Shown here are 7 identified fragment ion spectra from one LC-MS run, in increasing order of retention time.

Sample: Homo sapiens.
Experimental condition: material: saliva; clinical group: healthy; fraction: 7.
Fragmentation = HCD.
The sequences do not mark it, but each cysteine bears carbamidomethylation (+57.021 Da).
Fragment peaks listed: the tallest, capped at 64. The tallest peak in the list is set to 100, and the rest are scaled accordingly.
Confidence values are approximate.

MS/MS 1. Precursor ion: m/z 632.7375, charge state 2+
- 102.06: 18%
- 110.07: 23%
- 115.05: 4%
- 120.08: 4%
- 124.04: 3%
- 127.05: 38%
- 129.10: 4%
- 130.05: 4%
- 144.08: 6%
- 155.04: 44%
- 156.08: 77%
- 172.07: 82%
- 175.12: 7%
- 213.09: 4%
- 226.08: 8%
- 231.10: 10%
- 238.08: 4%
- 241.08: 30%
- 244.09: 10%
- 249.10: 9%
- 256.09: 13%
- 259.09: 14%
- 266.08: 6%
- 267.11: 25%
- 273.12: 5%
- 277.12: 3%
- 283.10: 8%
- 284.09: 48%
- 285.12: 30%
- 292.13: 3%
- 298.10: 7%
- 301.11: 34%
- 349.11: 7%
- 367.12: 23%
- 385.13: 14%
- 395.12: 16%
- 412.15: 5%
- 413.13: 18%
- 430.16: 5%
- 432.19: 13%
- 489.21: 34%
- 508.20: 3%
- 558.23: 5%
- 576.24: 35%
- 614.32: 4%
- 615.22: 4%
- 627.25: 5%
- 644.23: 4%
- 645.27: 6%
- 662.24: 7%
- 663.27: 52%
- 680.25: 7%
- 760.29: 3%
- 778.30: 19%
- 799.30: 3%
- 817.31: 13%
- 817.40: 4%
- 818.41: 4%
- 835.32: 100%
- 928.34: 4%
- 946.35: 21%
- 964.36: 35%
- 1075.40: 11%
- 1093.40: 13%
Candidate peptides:
  GNEEGDSSGFEH	99%
Formula: C50H69N15O24; Monoisotopic mass: 1263.4640 Da; Protein's organism: Homo sapiens; Residues the ladder does not order: G1-N2
Ion assignments:
ion	m/z
imm E	102.06
imm H	110.07
imm F	120.08
a2	144.08
b2-NH3	155.04
y1	156.08
b2	172.07
int(NE-H2O)	226.08
int(EE-CO)	231.10
int(EE-H2O)	241.08
int(NE)	244.09
int(EE)	259.09
y2-H2O	267.11
a3	273.12
int(FE)	277.12
b3-H2O	283.10
b3-NH3	284.09
y2	285.12
int(SGF)	292.13
b3	301.11
b4-H2O	412.15
b4-NH3	413.13
b4	430.16
y3	432.19
y4	489.21
y5-H2O	558.23
y5	576.24
y6-H2O	645.27
y6	663.27
y7-H2O	760.29
y7	778.30
y8-H2O	817.31
y8	835.32
y9-H2O	946.35
y9	964.36
y10-H2O	1075.40
y10	1093.40

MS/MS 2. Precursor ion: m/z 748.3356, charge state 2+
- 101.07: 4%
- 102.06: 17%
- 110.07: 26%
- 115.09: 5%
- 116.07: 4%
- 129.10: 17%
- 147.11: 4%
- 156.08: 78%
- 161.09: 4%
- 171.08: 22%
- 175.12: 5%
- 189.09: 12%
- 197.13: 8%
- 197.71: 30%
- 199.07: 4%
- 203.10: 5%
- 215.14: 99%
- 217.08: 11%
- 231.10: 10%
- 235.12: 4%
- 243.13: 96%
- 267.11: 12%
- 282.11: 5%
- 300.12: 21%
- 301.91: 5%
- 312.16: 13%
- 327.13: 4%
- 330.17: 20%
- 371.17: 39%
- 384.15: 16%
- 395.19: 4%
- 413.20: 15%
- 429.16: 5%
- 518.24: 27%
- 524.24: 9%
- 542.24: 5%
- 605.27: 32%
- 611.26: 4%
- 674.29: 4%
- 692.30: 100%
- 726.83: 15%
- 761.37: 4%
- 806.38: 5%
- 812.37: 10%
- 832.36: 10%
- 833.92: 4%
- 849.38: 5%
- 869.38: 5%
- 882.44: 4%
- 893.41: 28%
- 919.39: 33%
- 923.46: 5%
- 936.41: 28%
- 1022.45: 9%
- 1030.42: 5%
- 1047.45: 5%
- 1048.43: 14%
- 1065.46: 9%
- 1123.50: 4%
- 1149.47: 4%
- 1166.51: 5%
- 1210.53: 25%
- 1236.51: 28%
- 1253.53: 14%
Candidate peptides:
  LESTESR(cit)SSFSQH	99%
Formula: C61H94N18O26; Monoisotopic mass: 1494.6587 Da; Protein's organism: Homo sapiens; Residues the ladder does not order: L1-E2, S11-Q12
Ion assignments:
ion	m/z
imm Q	101.07
imm E	102.06
imm H	110.07
y1	156.08
int(ST-CO)	161.09
int(ST-H2O)	171.08
int(ST)	189.09
int(ES-H2O)	199.07
int(TE-CO)	203.10
a2	215.14
int(ES)	217.08
int(TE)	231.10
b2	243.13
y2-NH3	267.11
b3-H2O	312.16
b3	330.17
y3	371.17
b4-H2O	413.20
y4	518.24
b5-H2O	542.24
y5	605.27
y6-H2O	674.29
y6	692.30
y7-NH3	832.36
y7	849.38
y8-NH3	919.39
y8	936.41
y9-H2O	1047.45
y9-NH3	1048.43
y9	1065.46
y10-NH3	1149.47
y10	1166.51
y11-NH3	1236.51
y11	1253.53

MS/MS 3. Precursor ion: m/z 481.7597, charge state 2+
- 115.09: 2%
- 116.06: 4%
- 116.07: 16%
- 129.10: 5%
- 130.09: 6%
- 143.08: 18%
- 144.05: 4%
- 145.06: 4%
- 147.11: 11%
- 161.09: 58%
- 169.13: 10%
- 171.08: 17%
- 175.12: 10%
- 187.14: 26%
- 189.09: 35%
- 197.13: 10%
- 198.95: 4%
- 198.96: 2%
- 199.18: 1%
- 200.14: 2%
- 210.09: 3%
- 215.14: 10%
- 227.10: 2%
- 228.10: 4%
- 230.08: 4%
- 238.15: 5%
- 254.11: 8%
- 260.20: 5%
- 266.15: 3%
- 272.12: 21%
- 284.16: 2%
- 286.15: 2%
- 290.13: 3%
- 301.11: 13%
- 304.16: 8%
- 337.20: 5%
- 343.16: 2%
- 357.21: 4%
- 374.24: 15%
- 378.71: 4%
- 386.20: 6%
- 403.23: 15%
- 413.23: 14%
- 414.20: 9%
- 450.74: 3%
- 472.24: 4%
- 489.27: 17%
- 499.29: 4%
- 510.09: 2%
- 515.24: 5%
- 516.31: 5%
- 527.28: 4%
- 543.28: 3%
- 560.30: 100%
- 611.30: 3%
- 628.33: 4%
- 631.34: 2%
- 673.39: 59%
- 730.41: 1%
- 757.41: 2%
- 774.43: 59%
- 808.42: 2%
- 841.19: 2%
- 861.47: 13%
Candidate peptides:
  TSTLADNIK	99%
Formula: C40H71N11O16; Monoisotopic mass: 961.5080 Da; Protein's organism: Homo sapiens; Residues the ladder does not order: none
Ion assignments:
ion	m/z
y1-H2O	129.10
y1-NH3	130.09
y1	147.11
a2	161.09
b2-H2O	171.08
int(TL-CO)	187.14
b2	189.09
int(TL-H2O)	197.13
int(TL)	215.14
int(DN)	230.08
y2	260.20
b3-H2O	272.12
b3	290.13
int(ADN)	301.11
y6++	337.20
int(DNI)	343.16
y3-NH3	357.21
y3	374.24
y7-H2O++	378.71
int(LADN)	414.20
y4-NH3	472.24
y4	489.27
y5-NH3	543.28
y5	560.30
y6	673.39
y7-NH3	757.41
y7	774.43
y8	861.47

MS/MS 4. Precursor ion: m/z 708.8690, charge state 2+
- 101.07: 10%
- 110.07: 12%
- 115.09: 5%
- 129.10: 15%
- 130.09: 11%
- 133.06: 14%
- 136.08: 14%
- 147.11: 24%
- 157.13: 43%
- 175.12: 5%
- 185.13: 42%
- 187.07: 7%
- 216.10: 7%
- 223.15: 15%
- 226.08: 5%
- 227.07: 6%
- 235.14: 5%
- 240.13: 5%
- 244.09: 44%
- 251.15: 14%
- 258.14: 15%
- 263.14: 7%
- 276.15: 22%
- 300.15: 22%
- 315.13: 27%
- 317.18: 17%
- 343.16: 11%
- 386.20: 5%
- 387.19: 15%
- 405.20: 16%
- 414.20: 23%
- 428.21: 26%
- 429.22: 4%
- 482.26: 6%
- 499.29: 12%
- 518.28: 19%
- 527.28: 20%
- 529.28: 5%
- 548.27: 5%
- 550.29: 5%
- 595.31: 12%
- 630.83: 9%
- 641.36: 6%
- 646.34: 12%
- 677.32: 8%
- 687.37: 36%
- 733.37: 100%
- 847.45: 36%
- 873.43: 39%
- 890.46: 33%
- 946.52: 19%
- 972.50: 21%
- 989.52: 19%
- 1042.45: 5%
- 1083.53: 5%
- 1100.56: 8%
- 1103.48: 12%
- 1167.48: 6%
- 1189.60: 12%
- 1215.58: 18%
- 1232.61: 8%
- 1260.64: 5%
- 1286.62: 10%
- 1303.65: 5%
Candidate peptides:
  IADQVR(cit)SQLEEK	99%
Formula: C59H101N17O23; Monoisotopic mass: 1415.7256 Da; Protein's organism: Homo sapiens; Residues the ladder does not order: none
Ion assignments:
ion	m/z
imm Q	101.07
y1-H2O	129.10
y1-NH3	130.09
y1	147.11
a2	157.13
b2	185.13
int(AD)	187.07
int(SQ)	216.10
int(DQ)	244.09
y2-H2O	258.14
y2	276.15
b3	300.15
int(ADQ)	315.13
int(DQV)	343.16
b7++	386.20
y3-H2O	387.19
y3	405.20
int(ADQV)	414.20
b4	428.21
a5	499.29
y4	518.28
b5	527.28
y9-H2O++	550.29
y5	646.34
y6	733.37
y7-NH3	873.43
y7	890.46
y8-NH3	972.50
y8	989.52
y9-NH3	1100.56
y10-NH3	1215.58
y10	1232.61
y11-NH3	1286.62
y11	1303.65

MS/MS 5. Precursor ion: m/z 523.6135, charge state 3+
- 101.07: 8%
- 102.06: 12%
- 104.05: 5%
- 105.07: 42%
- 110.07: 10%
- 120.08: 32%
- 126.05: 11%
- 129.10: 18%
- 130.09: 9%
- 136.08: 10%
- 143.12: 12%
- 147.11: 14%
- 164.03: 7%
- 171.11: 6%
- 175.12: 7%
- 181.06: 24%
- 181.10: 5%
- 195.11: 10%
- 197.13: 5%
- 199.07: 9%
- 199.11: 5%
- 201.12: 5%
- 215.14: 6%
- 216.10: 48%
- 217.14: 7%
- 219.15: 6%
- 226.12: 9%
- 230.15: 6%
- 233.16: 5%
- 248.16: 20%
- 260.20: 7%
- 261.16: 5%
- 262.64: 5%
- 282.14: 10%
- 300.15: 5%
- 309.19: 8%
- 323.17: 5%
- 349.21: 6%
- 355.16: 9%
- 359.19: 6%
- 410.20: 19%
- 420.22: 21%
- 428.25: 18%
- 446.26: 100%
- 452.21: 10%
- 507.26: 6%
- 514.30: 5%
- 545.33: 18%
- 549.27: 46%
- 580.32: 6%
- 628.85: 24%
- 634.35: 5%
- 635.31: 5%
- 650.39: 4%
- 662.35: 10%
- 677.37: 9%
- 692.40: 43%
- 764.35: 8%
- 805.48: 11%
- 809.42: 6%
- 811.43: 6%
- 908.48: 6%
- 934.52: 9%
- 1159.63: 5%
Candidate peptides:
  SQPPPQEIFVPTTK	99%
Formula: C72H113N17O22; Monoisotopic mass: 1567.8246 Da; Protein's organism: Homo sapiens; Residues the ladder does not order: S1-Q2
Ion assignments:
ion	m/z
imm Q	101.07
imm E	102.06
imm F	120.08
y1-H2O	129.10
y1-NH3	130.09
y1	147.11
int(PT-CO)	171.11
int(PT-H2O)	181.10
int(PP)	195.11
int(VP)	197.13
b2-NH3	199.07
int(PT)	199.11
b2	216.10
int(QP)	226.12
y2-H2O	230.15
int(IF-CO)	233.16
y2	248.16
int(IF)	261.16
int(PTT-H2O)	282.14
int(PTT)	300.15
int(QPP)	323.17
y3	349.21
int(PQE)	355.16
b4	410.20
int(QPPP)	420.22
y4-H2O	428.25
y4	446.26
int(PPQE)	452.21
b5	507.26
y5	545.33
int(PPPQE)	549.27
y10++	580.32
y11++	628.85
b6	635.31
int(PPPQEI)	662.35
y12++	677.37
y6	692.40
b7	764.35
y7	805.48
y8	934.52
y10	1159.63

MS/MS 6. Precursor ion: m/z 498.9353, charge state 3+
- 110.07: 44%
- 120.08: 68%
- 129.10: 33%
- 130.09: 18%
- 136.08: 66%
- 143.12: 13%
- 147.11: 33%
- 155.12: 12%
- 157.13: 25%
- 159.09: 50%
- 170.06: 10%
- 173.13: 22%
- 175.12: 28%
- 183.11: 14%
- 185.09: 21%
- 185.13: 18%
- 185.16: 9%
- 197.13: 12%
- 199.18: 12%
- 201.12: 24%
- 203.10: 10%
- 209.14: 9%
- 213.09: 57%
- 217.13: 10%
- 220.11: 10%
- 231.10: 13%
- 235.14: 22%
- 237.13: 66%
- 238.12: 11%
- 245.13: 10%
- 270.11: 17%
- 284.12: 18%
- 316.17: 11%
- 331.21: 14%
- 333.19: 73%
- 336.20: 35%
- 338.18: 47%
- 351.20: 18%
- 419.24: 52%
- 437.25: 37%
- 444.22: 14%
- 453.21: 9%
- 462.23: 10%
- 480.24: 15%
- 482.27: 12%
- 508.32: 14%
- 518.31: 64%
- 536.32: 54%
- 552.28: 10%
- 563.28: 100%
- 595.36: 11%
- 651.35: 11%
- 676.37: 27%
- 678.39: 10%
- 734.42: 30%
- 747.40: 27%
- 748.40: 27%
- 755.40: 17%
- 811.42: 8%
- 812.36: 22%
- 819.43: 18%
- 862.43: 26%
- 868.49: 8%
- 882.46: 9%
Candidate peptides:
  VHVTVPDAITEWK	99%
Formula: C69H107N17O20; Monoisotopic mass: 1493.7878 Da; Protein's organism: Homo sapiens; Residues the ladder does not order: V1-H2
Ion assignments:
ion	m/z
imm H	110.07
y1-H2O	129.10
y1-NH3	130.09
y1	147.11
int(AI-CO)	157.13
imm W	159.09
int(VT-CO)	173.13
int(VT-H2O)	183.11
int(PD-CO)	185.09
int(AI)	185.13
int(VP)	197.13
int(VT)	201.12
int(TE-CO)	203.10
a2	209.14
int(PD)	213.09
int(TE)	231.10
b2	237.13
int(PDA)	284.12
y2-NH3	316.17
y2	333.19
b3	336.20
int(HVT)	338.18
b4-H2O	419.24
b4	437.25
y3-H2O	444.22
y3	462.23
y8++	480.24
a5	508.32
b5-H2O	518.31
b5	536.32
y4	563.28
y5	676.37
y6	747.40
b7	748.40
b8	819.43
y7	862.43

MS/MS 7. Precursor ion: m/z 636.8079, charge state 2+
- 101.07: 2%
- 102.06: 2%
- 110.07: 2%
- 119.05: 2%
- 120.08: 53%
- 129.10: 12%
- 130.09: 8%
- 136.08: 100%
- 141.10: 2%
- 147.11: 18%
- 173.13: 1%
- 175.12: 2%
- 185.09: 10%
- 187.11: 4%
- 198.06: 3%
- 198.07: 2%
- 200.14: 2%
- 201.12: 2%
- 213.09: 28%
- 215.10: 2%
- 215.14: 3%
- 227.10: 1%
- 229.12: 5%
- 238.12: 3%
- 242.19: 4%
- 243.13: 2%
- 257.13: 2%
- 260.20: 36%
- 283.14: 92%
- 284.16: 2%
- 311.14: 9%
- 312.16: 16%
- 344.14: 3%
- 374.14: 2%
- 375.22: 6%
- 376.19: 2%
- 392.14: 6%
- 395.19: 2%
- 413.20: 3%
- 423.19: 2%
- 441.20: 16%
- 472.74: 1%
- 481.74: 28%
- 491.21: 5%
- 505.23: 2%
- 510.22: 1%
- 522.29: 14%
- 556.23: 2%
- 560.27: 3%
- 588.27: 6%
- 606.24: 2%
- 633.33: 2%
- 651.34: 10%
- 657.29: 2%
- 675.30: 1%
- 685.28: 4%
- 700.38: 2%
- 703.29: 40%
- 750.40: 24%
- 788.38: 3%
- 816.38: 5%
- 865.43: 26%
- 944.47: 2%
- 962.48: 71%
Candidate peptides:
  YFPDVEFDIK	99%
Formula: C62H85N11O18; Monoisotopic mass: 1271.6074 Da; Protein's organism: Homo sapiens; Residues the ladder does not order: Y1-F2
Ion assignments:
ion	m/z
imm E	102.06
imm F	120.08
y1-H2O	129.10
y1-NH3	130.09
imm Y	136.08
y1	147.11
int(PD-CO)	185.09
int(DV-CO)	187.11
int(VE-CO)	201.12
int(PD)	213.09
int(DV)	215.10
int(VE)	229.12
y2-H2O	242.19
y2	260.20
a2	283.14
b2	311.14
int(PDV)	312.16
int(DVE)	344.14
int(EFD-H2O)	374.14
y3	375.22
int(VEF)	376.19
int(EFD)	392.14
int(PDVE)	441.20
y8-H2O++	472.74
y8++	481.74
int(DVEF)	491.21
int(EFDI)	505.23
y4	522.29
int(PDVEF)	588.27
y5-H2O	633.33
y5	651.34
int(PDVEFD)	703.29
y6	750.40
y7	865.43
y8-H2O	944.47
y8	962.48